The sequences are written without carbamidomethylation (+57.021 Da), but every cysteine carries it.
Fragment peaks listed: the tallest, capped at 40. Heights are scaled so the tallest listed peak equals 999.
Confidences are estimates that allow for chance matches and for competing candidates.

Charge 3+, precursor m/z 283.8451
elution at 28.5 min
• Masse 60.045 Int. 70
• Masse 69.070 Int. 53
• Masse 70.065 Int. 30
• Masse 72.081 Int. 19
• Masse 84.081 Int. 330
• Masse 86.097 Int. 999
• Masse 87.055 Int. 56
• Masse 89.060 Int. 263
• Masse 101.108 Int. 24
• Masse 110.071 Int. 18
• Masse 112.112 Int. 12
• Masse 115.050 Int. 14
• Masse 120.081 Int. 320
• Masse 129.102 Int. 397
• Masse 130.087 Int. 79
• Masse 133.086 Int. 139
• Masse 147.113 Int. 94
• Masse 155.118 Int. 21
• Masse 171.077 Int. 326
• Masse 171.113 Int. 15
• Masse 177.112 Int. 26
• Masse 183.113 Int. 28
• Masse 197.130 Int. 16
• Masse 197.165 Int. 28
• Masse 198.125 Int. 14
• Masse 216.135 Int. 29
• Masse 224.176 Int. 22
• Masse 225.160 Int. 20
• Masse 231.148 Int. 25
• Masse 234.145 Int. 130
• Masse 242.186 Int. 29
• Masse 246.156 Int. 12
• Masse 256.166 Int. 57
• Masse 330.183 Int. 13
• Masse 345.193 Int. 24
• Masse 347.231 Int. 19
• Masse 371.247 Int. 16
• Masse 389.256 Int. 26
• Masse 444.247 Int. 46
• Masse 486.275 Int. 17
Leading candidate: KLFNLSK (confidence 99%)
Formula: C40H68N10O10
Error: +1.7 ppm
Bond coverage: 5 of 6
Protein's organism: Toxoplasma gondii
Measured neutral mass: 848.513 Da
Residues whose order the peaks leave open: K1-L2
Marked peaks:
- imm(L/I), 86.10
- y1-H2O, 129.10
- imm(K-NH3), 84.08
- imm(F), 120.08
- y2, 234.15
- y1, 147.11
- y1-NH3, 130.09
- imm(S), 60.05
- imm(N), 87.06
- y4-NH3, 444.25
- b2, 242.19
- y2-H2O, 216.14
- b3, 389.26
- a1, 101.11
- b2-H2O, 224.18
- b2-NH3, 225.16
- y3, 347.23
- b4-NH3, 486.28
- b3-H2O, 371.25

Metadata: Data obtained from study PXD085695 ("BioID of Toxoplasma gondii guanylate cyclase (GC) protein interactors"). organism=Toxoplasma gondii RH. For digestion, trypsin was used. The mass spectrometer used for acquisition was Q Exactive.